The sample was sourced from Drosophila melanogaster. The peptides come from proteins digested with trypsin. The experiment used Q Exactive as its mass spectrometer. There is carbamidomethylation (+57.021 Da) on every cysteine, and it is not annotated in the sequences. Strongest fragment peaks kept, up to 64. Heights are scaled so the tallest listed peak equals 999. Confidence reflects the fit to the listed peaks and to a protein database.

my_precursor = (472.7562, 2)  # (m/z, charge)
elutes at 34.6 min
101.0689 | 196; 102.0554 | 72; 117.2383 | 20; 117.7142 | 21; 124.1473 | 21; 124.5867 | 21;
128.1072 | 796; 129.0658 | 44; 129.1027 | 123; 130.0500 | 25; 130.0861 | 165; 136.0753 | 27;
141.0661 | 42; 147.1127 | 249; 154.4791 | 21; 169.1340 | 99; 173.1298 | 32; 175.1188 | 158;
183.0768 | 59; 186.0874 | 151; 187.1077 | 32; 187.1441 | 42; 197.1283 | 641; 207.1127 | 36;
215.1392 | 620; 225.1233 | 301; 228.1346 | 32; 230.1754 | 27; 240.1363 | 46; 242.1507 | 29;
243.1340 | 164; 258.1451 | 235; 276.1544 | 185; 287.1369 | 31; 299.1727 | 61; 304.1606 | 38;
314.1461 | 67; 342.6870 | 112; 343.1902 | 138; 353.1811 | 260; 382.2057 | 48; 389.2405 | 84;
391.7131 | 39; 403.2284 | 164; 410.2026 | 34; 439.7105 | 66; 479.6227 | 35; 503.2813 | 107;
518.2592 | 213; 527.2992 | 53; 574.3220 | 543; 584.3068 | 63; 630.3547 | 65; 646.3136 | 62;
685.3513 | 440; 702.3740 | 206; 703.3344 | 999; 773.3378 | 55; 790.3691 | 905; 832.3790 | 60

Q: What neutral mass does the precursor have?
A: Take the m/z, subtract 1.00728, multiply what remains by 2, and you get 943.498 Da.

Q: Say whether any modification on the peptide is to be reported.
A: Negative.

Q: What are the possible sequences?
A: ELQANIEK, probability 0.99

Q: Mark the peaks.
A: 102.0554 (a(1)), 129.1027 (y(1)-H2O), 130.0861 (y(1)-NH3), 147.1127 (y(1)), 215.1392 (a(2)), 225.1233 (b(2)-H2O), 243.1340 (b(2)), 258.1451 (y(2)-H2O), 276.1544 (y(2)), 299.1727 (internal-ANI), 314.1461 (internal-QAN), 342.6870 (y(6)-H2O++), 353.1811 (b(3)-H2O), 389.2405 (y(3)), 503.2813 (y(4)), 574.3220 (y(5)), 685.3513 (y(6)-NH3), 702.3740 (y(6))